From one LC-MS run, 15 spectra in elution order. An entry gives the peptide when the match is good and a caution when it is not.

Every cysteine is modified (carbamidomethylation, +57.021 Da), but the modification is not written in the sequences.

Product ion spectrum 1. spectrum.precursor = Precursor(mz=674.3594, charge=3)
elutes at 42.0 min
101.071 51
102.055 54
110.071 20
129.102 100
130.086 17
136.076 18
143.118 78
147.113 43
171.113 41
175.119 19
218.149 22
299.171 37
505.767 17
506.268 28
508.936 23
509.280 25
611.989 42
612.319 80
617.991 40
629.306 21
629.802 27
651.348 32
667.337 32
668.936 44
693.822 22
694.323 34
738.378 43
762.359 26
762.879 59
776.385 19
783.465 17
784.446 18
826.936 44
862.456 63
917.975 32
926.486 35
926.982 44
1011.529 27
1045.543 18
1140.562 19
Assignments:
mz,ion
129.102,y1-H2O
143.118,a2
102.055,imm E
101.071,imm Q
738.378,y8
147.113,y1
171.113,b2
299.171,b3
651.348,y7
218.149,y2
136.076,imm Y
505.767,y11²⁺
130.086,y1-NH3
Peptide: AVQAKDVAVESGKSAAGYAAK
Est. probability: 90%
Modified residues: none | Molecular formula: C87H145N25O30 | Intensity explained: 39% | Bonds covered: 7 of 20 | Precursor neutral mass: 2020.056 Da | Residues the ladder does not order: A1-V2, A4-E10, S11-K13, A15-A19

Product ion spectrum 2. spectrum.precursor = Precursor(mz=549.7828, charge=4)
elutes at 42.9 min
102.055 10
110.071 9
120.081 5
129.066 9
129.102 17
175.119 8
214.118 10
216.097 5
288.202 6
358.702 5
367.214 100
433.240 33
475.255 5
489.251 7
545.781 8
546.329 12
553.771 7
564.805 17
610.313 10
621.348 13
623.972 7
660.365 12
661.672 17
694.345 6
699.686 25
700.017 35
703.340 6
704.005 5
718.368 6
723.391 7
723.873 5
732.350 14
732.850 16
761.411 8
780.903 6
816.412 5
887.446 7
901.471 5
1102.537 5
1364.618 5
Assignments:
mz,ion
367.214,y6²⁺
700.017,y17³⁺ M+1
699.686,y17³⁺
661.672,y16³⁺
732.850,b12²⁺ M+1
732.350,b12²⁺
214.118,b2
102.055,imm E
610.313,b10²⁺
110.071,imm H
175.119,y1
489.251,b8²⁺
553.771,y9²⁺
623.972,y15³⁺
358.702,y6-NH3²⁺
Peptide: VNLERPMHLEEDPHAPRR
Est. probability: 90%
Modified residues: none | Molecular formula: C93H150N32O28S | Intensity explained: 56% | Bonds covered: 8 of 17 | Precursor neutral mass: 2195.102 Da | Residues the ladder does not order: E4-H8, E11-D12, P13-R17
Probably mixed in: AGESIKETATNIGASAK (3+), giving b2 129.066, y5 433.240, y7 660.365, y8 761.411, b8 816.412, b9 887.446, b11 1102.537

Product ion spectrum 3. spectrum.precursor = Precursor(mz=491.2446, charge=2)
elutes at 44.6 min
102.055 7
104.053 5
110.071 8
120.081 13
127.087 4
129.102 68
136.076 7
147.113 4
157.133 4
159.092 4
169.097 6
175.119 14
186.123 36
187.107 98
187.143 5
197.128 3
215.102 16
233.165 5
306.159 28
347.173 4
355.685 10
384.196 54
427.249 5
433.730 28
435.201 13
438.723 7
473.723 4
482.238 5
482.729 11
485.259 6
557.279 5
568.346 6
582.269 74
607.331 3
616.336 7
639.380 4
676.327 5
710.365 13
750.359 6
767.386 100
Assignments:
mz,ion
767.386,y6
187.107,a2
582.269,y4
384.196,y6²⁺
186.123,internal GK
306.159,y2
433.730,y7²⁺
215.102,b2
175.119,y1
435.201,y3
120.081,imm F
710.365,y5
482.729,parent-NH3²⁺
355.685,y5²⁺
102.055,imm E
750.359,y6-NH3
104.053,imm M
482.238,parent-H2O²⁺
676.327,b6
347.173,y5-NH3²⁺
Peptide: DVGKFEMR
Est. probability: 99%
Modified residues: none | Molecular formula: C42H68N12O13S | Intensity explained: 77% | Bonds covered: 7 of 7 | Precursor neutral mass: 980.475 Da | Residues the ladder does not order: none

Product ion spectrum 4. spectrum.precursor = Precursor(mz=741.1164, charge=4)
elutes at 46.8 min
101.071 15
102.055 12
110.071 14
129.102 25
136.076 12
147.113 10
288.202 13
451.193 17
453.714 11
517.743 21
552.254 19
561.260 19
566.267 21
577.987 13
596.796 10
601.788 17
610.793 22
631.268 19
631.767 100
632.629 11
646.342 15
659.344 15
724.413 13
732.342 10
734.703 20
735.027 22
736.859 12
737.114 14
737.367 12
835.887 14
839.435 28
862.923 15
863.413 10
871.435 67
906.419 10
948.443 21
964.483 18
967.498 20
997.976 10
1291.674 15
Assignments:
mz,ion
871.435,y16²⁺
839.435,y8
129.102,y1-H2O
610.793,b11²⁺
566.267,b5
517.743,b9²⁺
948.443,b17²⁺
967.498,y9
561.260,b10²⁺
552.254,b10-H2O²⁺
964.483,y18²⁺
451.193,internal PTHD
601.788,b11-H2O²⁺
862.923,y16-NH3²⁺
646.342,y12²⁺
1291.674,y12
101.071,imm Q
737.114,parent-NH3⁴⁺ M+1
110.071,imm H
835.887,b15²⁺
724.413,y7
737.367,parent-NH3⁴⁺ M+2
736.859,parent-NH3⁴⁺
453.714,b8²⁺
632.629,b17³⁺
906.419,b8
997.976,b18²⁺
147.113,y1
Peptide: KDGHQPGWQSVPTHDPQVQDAANHAIK
Est. probability: 90%
Modified residues: none | Molecular formula: C128H193N41O41 | Intensity explained: 67% | Bonds covered: 11 of 26 | Precursor neutral mass: 2960.436 Da | Residues the ladder does not order: K1-Q5, P6-W8, P12-D15, P16-Q17, A21-I26

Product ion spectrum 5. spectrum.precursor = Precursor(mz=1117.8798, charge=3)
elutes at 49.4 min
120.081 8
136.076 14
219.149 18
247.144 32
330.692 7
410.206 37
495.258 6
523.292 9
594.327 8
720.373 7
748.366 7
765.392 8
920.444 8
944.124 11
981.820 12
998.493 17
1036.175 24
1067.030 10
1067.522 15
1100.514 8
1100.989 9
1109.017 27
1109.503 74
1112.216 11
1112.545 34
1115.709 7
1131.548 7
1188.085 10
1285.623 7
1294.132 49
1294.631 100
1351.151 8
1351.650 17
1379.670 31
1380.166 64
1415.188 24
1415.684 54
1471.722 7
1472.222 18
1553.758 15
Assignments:
mz,ion
1294.631,y22²⁺ M+1
1380.166,y24²⁺ M+1
1415.684,y25²⁺ M+1
1294.132,y22²⁺
410.206,b3
1112.545,parent-NH3³⁺ M+1
247.144,b2
1379.670,y24²⁺
1415.188,y25²⁺
1472.222,y26²⁺ M+1
219.149,a2
998.493,y17²⁺
1351.650,y23²⁺ M+1
1067.522,y18²⁺ M+1
136.076,imm Y
1112.216,parent-NH3³⁺
1067.030,y18²⁺
1188.085,y20²⁺
523.292,b4
1351.151,y23²⁺
765.392,b7
120.081,imm F
594.327,b5
1471.722,y26²⁺
1285.623,y22-NH3²⁺
748.366,b7-NH3
1131.548,y19²⁺
495.258,internal FYLA
Peptide: VFYLAGNPDIEHPETMQQQQQQKSHGGRK
Est. probability: 90%
Modified residues: none | Molecular formula: C144H223N45O46S | Intensity explained: 75% | Bonds covered: 10 of 28 | Precursor neutral mass: 3350.618 Da | Residues the ladder does not order: V1-F2, P8-D9, P13-K29

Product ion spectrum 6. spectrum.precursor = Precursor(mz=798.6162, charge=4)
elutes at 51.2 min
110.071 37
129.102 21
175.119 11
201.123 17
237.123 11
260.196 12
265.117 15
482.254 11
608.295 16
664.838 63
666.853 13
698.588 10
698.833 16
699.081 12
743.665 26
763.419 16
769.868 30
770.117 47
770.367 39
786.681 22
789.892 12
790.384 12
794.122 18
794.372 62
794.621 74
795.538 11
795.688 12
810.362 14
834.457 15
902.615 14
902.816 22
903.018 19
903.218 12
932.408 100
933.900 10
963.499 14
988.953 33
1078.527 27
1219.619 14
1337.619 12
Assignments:
mz,ion
932.408,b16²⁺
794.621,parent-NH3⁴⁺ M+1
664.838,y11²⁺
794.372,parent-NH3⁴⁺
770.117,y26⁴⁺ M+1
770.367,y26⁴⁺ M+2
110.071,imm H
988.953,b17²⁺
769.868,y26⁴⁺
1078.527,y9
743.665,b19³⁺
786.681,b20³⁺
794.122,parent-H2O⁴⁺
201.123,a2
763.419,y6
608.295,y10²⁺
834.457,y7
810.362,b21³⁺
963.499,y8
175.119,y1
482.254,y8²⁺
Peptide: DIGDINRTNERDEGYDLHDEANFKQAR
Est. probability: 90%
Modified residues: none | Molecular formula: C132H203N43O50 | Intensity explained: 73% | Bonds covered: 8 of 26 | Precursor neutral mass: 3190.436 Da | Residues the ladder does not order: I2-D16, N22-A26

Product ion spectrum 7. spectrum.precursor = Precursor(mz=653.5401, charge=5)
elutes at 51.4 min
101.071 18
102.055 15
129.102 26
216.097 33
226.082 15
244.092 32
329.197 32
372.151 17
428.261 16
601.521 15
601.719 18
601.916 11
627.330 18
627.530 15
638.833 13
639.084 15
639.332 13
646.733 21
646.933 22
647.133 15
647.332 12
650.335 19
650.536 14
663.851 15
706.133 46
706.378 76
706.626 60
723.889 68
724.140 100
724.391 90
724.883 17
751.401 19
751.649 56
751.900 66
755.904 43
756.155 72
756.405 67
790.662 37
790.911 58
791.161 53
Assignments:
mz,ion
216.097,a2
329.197,y3
244.092,b2
101.071,imm Q
372.151,b3
428.261,y4
226.082,b2-H2O
102.055,imm E
Peptide: NEQAGLVGHRDVTDVTGDRGVTVTETKVPGR
Est. probability: 60%
Precursor neutral mass: 3262.664 Da

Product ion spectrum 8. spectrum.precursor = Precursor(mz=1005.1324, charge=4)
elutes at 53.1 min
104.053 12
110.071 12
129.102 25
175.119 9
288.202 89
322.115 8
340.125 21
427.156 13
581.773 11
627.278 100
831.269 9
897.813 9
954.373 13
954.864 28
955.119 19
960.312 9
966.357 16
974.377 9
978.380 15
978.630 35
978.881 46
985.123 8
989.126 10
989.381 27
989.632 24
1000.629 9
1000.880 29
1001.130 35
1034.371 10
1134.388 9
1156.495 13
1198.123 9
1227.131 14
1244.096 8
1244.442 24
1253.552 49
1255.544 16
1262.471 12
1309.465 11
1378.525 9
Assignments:
mz,ion
627.278,y10²⁺
288.202,y2
1253.552,y10
1001.130,parent-NH3⁴⁺ M+1
1000.880,parent-NH3⁴⁺
989.381,parent-CH4SO⁴⁺ M+1
1244.442,b12-H2O
989.632,parent-CH4SO⁴⁺ M+2
340.125,b3
1156.495,y9
427.156,b4
110.071,imm H
104.053,imm M
1262.471,b12
1309.465,b23²⁺
1034.371,b18²⁺
989.126,parent-CH4SO⁴⁺
960.312,b9
175.119,y1
831.269,b8
1000.629,parent-H2O⁴⁺
1134.388,b11
1378.525,y22²⁺
897.813,b16²⁺
1244.096,b32³⁺
322.115,b3-H2O
Peptide: SDHSSSDDESSKPCCDLCMCTASM[+15.9949]PPQCHCADIR
Est. probability: 60%
Could also be: SDHSSSDDESSKPCCDLCM[+15.9949]CTASMPPQCHCADIR, probability 30%
Precursor neutral mass: 4016.500 Da

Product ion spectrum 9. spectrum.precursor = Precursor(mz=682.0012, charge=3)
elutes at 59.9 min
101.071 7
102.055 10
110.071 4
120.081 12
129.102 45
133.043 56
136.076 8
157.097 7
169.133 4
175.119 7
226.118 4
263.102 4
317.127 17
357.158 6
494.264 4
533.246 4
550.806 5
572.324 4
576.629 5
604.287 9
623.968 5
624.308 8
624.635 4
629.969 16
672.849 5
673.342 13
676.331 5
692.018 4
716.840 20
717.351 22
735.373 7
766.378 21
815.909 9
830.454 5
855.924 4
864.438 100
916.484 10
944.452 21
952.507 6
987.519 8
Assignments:
mz,ion
864.438,y15²⁺
133.043,imm C(cam)
129.102,a2
766.378,y13²⁺
944.452,y16²⁺
716.840,y12²⁺
317.127,b3
629.969,y16³⁺
815.909,y14²⁺
604.287,y5
157.097,b2
175.119,y1
357.158,internal VCP
830.454,y7
676.331,parent-NH3³⁺
576.629,y15³⁺
533.246,y4
855.924,y15-NH3²⁺
Peptide: GVCPVVGCRNDLLATCPR
Est. probability: 99%
Modified residues: only the fixed ones | Molecular formula: C83H142N28O26S3 | Intensity explained: 69% | Bonds covered: 9 of 17 | Precursor neutral mass: 2042.982 Da | Residues the ladder does not order: G1-V2, G7-D11, T15-P17

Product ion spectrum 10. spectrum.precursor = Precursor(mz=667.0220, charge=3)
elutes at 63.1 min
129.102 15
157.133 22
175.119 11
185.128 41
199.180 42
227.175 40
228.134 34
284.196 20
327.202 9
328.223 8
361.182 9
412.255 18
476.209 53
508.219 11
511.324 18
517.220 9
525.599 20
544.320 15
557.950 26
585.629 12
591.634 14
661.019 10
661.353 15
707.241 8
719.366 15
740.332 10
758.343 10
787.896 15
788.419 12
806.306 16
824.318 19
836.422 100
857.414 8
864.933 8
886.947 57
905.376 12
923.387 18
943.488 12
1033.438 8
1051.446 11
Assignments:
mz,ion
836.422,y14²⁺
886.947,y15²⁺
199.180,a2
185.128,internal AL
227.175,b2
228.134,internal NI
557.950,y14³⁺
157.133,internal AL-CO
412.255,internal INAL
719.366,y12²⁺
661.353,parent-NH3³⁺
787.896,y13²⁺
544.320,y5
591.634,y15³⁺
943.488,y16²⁺
175.119,y1
661.019,parent-H2O³⁺
328.223,b3
Peptide: LLTPHYRDTMNINALAR
Est. probability: 90%
Modified residues: none | Molecular formula: C87H143N27O25S | Intensity explained: 61% | Bonds covered: 7 of 16 | Precursor neutral mass: 1998.044 Da | Residues the ladder does not order: Y6-I12, N13-A16

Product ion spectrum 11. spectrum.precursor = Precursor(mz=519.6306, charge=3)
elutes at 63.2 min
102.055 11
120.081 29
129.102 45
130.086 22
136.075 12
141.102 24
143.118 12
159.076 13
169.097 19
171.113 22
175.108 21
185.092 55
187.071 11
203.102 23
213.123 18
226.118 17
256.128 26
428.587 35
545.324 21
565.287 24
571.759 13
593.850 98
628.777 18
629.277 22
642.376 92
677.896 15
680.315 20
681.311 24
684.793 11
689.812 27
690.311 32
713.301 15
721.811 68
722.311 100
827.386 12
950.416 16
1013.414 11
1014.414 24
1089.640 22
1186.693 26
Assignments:
mz,ion
593.850,y11²⁺
642.376,y12²⁺
185.092,b2-H2O
129.102,y1-H2O
428.587,y12³⁺
120.081,imm F
1186.693,y11
256.128,b3-H2O
141.102,internal AP-CO
203.102,b2
1089.640,y10
130.086,y1-NH3
545.324,y10²⁺
175.108,a2
169.097,internal AP
677.896,y13²⁺
159.076,internal SA
Peptide: TTAPPPSLSAAFLRK
Est. probability: 90%
Modified residues: none | Molecular formula: C71H117N19O20 | Intensity explained: 52% | Bonds covered: 4 of 14 | Precursor neutral mass: 1555.870 Da | Residues the ladder does not order: P6-K15

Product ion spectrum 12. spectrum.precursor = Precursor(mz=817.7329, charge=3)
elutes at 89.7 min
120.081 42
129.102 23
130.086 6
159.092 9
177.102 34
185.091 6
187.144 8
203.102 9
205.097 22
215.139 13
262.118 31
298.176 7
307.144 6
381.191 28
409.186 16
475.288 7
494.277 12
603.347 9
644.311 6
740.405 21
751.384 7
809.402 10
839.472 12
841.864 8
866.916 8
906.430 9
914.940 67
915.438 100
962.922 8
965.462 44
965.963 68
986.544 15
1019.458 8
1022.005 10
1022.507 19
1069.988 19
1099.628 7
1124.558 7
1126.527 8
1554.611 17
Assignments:
mz,ion
915.438,y16²⁺ M+1
965.963,y17²⁺ M+1
914.940,y16²⁺
965.462,y17²⁺
120.081,imm F
177.102,a2
262.118,b3
381.191,a4
129.102,y1-H2O
205.097,b2
740.405,y6
1022.507,y18²⁺ M+1
409.186,b4
986.544,y8
215.139,internal IT
839.472,y7
1022.005,y18²⁺
906.430,y16-NH3²⁺
603.347,y5
187.144,internal IT-CO
475.288,y4
751.384,y13²⁺
1099.628,y9
130.086,y1-NH3
Peptide: GFGFITPDDGSEELFVHQSQIK
Est. probability: 99%
Modified residues: none | Molecular formula: C111H163N27O36 | Intensity explained: 81% | Bonds covered: 12 of 21 | Precursor neutral mass: 2450.177 Da | Residues the ladder does not order: G1-F2, P7-D9, G10-E13, S19-K22

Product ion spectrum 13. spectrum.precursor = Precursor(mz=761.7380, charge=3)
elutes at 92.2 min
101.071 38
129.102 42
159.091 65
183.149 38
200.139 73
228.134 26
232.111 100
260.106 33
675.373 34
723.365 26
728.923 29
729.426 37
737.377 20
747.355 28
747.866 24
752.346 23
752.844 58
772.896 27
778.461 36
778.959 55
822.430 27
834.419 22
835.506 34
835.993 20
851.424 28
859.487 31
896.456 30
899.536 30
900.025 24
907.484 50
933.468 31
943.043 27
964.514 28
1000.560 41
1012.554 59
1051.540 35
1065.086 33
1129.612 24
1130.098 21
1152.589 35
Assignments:
mz,ion
232.111,a2
200.139,y2-H2O
1012.554,y20²⁺
907.484,y18²⁺
129.102,y1-H2O
675.373,y20³⁺
260.106,b2
859.487,y9
822.430,y16²⁺
772.896,y15²⁺
228.134,internal VAG
737.377,y14²⁺
Peptide: CVPIGLVAGFCIHPTGLSSVAK
Est. probability: 90%
Modified residues: only the fixed ones | Molecular formula: C102H167N27O28S2 | Intensity explained: 36% | Bonds covered: 6 of 21 | Precursor neutral mass: 2282.192 Da | Residues the ladder does not order: C1-V2, P3-I4, G5-L6, G9-H13, P14-K22

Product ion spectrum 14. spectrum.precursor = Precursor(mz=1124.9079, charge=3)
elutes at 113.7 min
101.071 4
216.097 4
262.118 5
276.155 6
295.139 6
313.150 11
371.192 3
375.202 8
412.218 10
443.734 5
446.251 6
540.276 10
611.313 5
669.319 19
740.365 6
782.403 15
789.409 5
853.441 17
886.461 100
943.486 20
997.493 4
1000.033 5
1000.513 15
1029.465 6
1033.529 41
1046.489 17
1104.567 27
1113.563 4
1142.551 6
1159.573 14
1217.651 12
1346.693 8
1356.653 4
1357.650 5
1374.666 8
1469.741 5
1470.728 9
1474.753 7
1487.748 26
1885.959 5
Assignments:
mz,ion
886.461,y9
1033.529,y10
1104.567,y11
1487.748,b14
943.486,y18²⁺
669.319,internal PSQVQE
1046.489,b10
1159.573,b11
1217.651,y12
313.150,internal PSQ
540.276,internal PSQVQ
412.218,internal PSQV
1470.728,b14-NH3
375.202,b3
1346.693,y13
1374.666,b13
1474.753,y14
276.155,y2
1029.465,b10-NH3
1142.551,b11-NH3
295.139,internal PSQ-H2O
1885.959,y18
1000.033,y19²⁺
262.118,b2
789.409,y8
443.734,y9²⁺
1357.650,b13-H2O M+1
1469.741,b14-H2O
1356.653,b13-H2O
101.071,imm Q
216.097,internal SQ
371.192,internal QEL
Peptide: NFLAGSQDNVISQIPSQVQELAFPGSAQAVEK
Est. probability: 90%
Modified residues: none | Molecular formula: C148H234N40O50 | Intensity explained: 85% | Bonds covered: 14 of 31 | Precursor neutral mass: 3371.702 Da | Residues the ladder does not order: N1-F2, A4-V10, S12-Q13, P15-V18, G25-V30, E31-K32

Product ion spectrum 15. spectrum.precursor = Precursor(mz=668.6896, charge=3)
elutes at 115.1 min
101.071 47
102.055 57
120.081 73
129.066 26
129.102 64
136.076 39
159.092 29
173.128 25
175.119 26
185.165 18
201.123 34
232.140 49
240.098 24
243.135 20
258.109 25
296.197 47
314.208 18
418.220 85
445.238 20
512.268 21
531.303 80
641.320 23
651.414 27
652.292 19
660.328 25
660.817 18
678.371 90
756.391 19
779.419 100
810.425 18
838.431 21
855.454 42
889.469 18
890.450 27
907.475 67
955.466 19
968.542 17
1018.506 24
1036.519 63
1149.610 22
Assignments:
mz,ion
779.419,y6
678.371,y5
418.220,y3
531.303,y4
120.081,imm F
907.475,y7
1036.519,y8
102.055,imm E
232.140,y2
296.197,b3-H2O
101.071,imm Q
855.454,b9
201.123,b2
159.092,imm W
890.450,y7-NH3
175.119,y1
258.109,internal EQ
173.128,a2
1018.506,y8-H2O
240.098,internal EQ-H2O
1149.610,y9
838.431,b9-NH3
445.238,y7-H2O²⁺
243.135,internal IE
756.391,b8
314.208,b3
889.469,y7-H2O
968.542,b10
Peptide: LSLVNDGGVIEQTFLWGR
Est. probability: 99%
Modified residues: none | Molecular formula: C91H142N24O27 | Intensity explained: 79% | Bonds covered: 12 of 17 | Precursor neutral mass: 2003.047 Da | Residues the ladder does not order: L1-S2, V4-G8

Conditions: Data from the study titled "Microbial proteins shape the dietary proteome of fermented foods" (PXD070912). Enzymatic digestion was performed using trypsin. Instrument and fragmentation method: Orbitrap Exploris 480, HCD.